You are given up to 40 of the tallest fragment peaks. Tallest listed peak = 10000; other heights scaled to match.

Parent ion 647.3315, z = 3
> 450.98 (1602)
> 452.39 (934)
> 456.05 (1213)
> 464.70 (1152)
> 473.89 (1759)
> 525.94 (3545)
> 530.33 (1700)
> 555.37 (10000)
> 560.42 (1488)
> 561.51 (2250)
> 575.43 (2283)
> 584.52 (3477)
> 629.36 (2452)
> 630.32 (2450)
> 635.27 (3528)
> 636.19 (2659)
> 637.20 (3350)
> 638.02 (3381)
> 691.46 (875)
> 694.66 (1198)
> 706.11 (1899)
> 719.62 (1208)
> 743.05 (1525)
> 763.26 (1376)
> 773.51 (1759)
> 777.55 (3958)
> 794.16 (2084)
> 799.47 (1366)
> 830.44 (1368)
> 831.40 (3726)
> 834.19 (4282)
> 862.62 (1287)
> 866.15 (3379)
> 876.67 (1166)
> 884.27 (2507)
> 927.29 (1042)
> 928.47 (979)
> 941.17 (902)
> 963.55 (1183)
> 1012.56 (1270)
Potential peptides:
* SSVLDR(+10.01)YPPAANELTMR(+10.01) - almost certain, 99%
Chemical formula: C70[13C]12H134N16[15N]8O27S
Theoretical neutral mass: 1938.9736 Da
Matched intensity: 45%
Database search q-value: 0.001
Organism: Mus musculus
Observed mass: 1938.973 Da
Order not shown by the fragments: S2-V3, D5-R6, P9-A11, N12-E13, L14-R17
Peak identities:
530.33: y(4)
773.51: y(6)
1012.56: y(9)
555.37: y(10)²⁺
637.20: y(11)²⁺
777.55: y(13)²⁺
834.19: y(14)²⁺
927.29: y(16)²⁺
831.40: b(7)
464.70: b(8)²⁺
584.52: b(11)²⁺
706.11: b(13)²⁺
575.43: b(11)-H2O²⁺

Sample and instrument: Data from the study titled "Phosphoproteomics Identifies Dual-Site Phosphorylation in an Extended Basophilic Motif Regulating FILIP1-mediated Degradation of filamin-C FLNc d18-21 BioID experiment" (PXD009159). The sample analysed here came from Mus musculus. Sample conditions: strain: C2; material: myotubes; treatment: electrical pulse stimulation 4 h; time: differentiation day 4; extract: streptavidin pull-down of biotinylated proteins; mixed conditions: BirA* control, BirA*-FLNc d18-21 with biotin, BirA*-FLNc d18-21 without biotin. The digesting enzyme was trypsin. Instrument: LTQ Orbitrap Elite. Fragment tolerance: 0.5 m/z.